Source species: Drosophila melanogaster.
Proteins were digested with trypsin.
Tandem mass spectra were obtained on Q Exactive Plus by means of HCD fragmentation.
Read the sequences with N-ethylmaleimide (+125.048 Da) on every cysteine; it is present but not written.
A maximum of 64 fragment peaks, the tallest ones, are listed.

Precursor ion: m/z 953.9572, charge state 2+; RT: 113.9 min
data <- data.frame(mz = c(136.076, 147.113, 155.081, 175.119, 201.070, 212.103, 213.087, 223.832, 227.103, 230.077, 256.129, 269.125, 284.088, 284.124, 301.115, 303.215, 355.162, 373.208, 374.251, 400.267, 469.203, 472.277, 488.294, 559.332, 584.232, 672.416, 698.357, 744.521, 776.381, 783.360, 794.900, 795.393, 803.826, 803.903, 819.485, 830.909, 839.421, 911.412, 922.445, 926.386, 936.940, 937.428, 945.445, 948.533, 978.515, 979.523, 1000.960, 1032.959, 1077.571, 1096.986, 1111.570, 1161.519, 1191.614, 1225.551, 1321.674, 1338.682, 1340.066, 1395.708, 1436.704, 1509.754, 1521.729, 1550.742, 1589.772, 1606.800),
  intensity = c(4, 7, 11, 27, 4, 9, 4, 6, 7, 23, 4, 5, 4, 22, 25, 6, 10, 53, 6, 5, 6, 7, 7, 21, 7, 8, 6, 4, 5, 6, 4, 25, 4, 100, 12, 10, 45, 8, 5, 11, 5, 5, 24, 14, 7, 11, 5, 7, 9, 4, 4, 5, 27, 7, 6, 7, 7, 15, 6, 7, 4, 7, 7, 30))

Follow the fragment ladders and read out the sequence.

The precursor is at m/z 953.9572, its charge is 2+, and its neutral mass is 1905.900 Da.

y-ion ladder, read starting at the C-terminus, from H2O plus a proton (19.018):
y1 175.119: +156.101 = R
y2 303.215: +128.096 = K
y3 374.251: +71.036 = A
y4 488.294: +114.043 = N
y5 559.332: +71.038 = A
y6 672.416: +113.084 = L/I
y7 819.485: +147.069 = F
y8 948.533: +129.048 = E
y9 1077.571: +129.038 = E
y10 1191.614: +114.043 = N
y11 1338.682: +147.068 = F
y12 1395.708: +57.026 = G
y13 1509.754: +114.046 = N
y14 1606.800: +97.046 = P
Final y -> MH+: 300.11 = perhaps H + Y, or N + W (order unknown)

b series, N-terminal end first, starting from the mass of a proton (1.007):
b2 230.077: +229.070 = perhaps D + N (order unknown)
b3 301.115: +71.038 = A

From these steps alone: (229.070 Da)APNGFNEEFLANAKR. L = Leu or Ile.

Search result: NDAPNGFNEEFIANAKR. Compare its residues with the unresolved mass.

ND weighs 229.070, for the gap of 229.070.
Peptide mass: 1905.897 Da (calculated).

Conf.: near certain, 99%
Explained peaks:
803.903 → y14^2+
839.421 → y15^2+
1606.800 → y14
1191.614 → y10
175.119 → y1
301.115 → b3
795.393 → y14-NH3^2+
945.445 → parent-NH3^2+
230.077 → b2
284.124 → internal DAP
559.332 → y5
1395.708 → y12
948.533 → y8
819.485 → y7
830.909 → y15-NH3^2+
1077.571 → y9
212.103 → internal PN
672.416 → y6
488.294 → y4
1338.682 → y11
1589.772 → y14-NH3
1509.754 → y13
698.357 → y12^2+
374.251 → y3
303.215 → y2
269.125 → internal PNG
284.088 → b3-NH3
794.900 → y14-H2O^2+